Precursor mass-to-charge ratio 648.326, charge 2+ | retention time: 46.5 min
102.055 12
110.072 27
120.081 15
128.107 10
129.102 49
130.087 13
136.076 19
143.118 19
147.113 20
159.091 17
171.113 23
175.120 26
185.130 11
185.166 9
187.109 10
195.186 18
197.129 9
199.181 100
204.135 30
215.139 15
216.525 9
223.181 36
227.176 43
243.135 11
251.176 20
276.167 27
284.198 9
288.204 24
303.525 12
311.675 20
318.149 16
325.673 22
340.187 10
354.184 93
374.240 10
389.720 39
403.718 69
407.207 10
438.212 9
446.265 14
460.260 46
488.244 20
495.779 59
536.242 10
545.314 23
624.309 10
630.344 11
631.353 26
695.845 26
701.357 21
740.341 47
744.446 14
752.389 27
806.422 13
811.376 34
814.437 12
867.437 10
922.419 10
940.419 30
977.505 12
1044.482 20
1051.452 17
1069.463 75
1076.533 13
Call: LIEEAGFETMR
Probability correct: 0.90
Competing matches: none
Formula: C56H90N14O19S; Monoisotopic mass: 1294.6227 Da; Matched intensity: 27%; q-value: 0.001; Protein: NAD(P)/FAD-dependent oxidoreductase (KB449_04890, A0ABT6TBR7); Protein positions: 265-275; Measured neutral mass: 1294.637 Da; Order taken from the database: G6-E8, T9-M10
Peak labels: {"102.055": "immonium E", "120.081": "immonium F", "175.120": "y1", "199.181": "a2", "227.176": "b2", "407.207": "y3", "740.341": "y6", "811.376": "y7", "922.419": "y8-H2O", "940.419": "y8", "1051.452": "y9-H2O", "1069.463": "y9"}

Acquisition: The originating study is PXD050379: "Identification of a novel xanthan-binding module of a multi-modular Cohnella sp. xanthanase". Sample organism: Cohnella sp. Culture supernatants in LDS buffer, short NuPAGE run, in-gel trypsin digestion; nanoLC C18 110 min gradient on Q Exactive HF-X, positive DDA HCD; MaxQuant LFQ. Sample conditions: strain: 56 VKM B-36720; genome: JAZDQE000000000; material: culture supernatant (secretome); extract: in-gel tryptic digest. Digestion: trypsin. Fragmented by HCD.